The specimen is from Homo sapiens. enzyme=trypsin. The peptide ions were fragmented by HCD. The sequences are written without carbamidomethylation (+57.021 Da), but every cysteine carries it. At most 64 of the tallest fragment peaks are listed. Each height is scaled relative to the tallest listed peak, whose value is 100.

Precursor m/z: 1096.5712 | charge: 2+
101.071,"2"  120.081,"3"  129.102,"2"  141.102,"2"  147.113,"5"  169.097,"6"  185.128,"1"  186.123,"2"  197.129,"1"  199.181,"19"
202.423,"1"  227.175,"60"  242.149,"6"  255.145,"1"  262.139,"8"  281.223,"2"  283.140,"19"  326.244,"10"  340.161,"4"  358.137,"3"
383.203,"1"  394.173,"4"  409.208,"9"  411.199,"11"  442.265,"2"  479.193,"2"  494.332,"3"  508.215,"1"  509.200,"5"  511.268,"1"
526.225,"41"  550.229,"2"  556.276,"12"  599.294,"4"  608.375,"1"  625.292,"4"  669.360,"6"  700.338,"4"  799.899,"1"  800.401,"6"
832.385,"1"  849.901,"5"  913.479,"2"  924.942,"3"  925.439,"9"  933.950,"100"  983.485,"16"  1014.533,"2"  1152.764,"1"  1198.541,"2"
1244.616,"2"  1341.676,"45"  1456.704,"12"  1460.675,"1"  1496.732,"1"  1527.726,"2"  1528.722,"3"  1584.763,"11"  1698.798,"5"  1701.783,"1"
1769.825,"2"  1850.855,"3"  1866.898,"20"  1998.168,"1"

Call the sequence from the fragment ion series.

For precursor m/z 1096.5712 and charge 2+: neutral mass 2191.128 Da.

For the y series, read from the C-terminus and start from water plus a proton (19.018):
y1 147.113: +128.095 = K
y2 262.139: +115.026 = D
y3 409.208: +147.069 = F
y4 556.276: +147.068 = F
y5 669.360: +113.084 = L/I
y6 800.401: +131.041 = M
y7 913.479: +113.078 = L/I
y8 1014.533: +101.054 = T
y10 1244.616: +230.083 = a gap, perhaps E + T
y11 1341.676: +97.060 = P
y12 1456.704: +115.028 = D
y13 1527.726: +71.022 = A
y14 1584.763: +57.037 = G
y15 1698.798: +114.035 = N
y16 1769.825: +71.027 = A
Step from the final y ion to the whole peptide (MH+): 422.31 = a gap (residues unknown)

The b ions, taken from the N-terminus, build up from a proton (1.007):
b2 227.175: +226.168 = possibly L/I + L/I
b3 326.244: +99.069 = V
b5 494.332: +168.088 = a gap, perhaps A + P
b6 608.375: +114.043 = N

Between the cleavages of b 326.244 and y 1769.825, by the precursor mass: 97.07 = P

These steps get as far as [226.168 Da]VPANGADP[230.083 Da]TLMLFFDK, leaving the gaps open. Each L may be isoleucine.

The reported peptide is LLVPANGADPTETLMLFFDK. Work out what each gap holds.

Gap 226.168 -> LL (226.168)
Gap 230.083 -> TE (230.090)
The whole peptide comes to 2191.123 Da, against 2191.128 measured.

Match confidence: 99%
Annotation: {"120.08": "imm. F", "129.10": "y1-H2O", "141.10": "PA-CO internal", "147.11": "y1", "169.10": "PA internal", "197.13": "VP internal", "199.18": "a2", "227.18": "b2", "262.14": "y2", "283.14": "PAN internal", "326.24": "b3", "340.16": "PANG internal", "358.14": "NGAD internal", "409.21": "y3", "411.20": "PANGA internal", "494.33": "b5", "526.23": "PANGAD internal", "556.28": "y4", "608.38": "b6", "669.36": "y5", "800.40": "y6", "849.90": "y15 2+", "913.48": "y7", "924.94": "y17-H2O 2+", "925.44": "y17-NH3 2+", "933.95": "y17 2+", "983.49": "y18 2+", "1014.53": "y8", "1244.62": "y10", "1341.68": "y11", "1456.70": "y12", "1527.73": "y13", "1528.72": "y13 isotope", "1584.76": "y14", "1698.80": "y15", "1769.83": "y16", "1866.90": "y17"}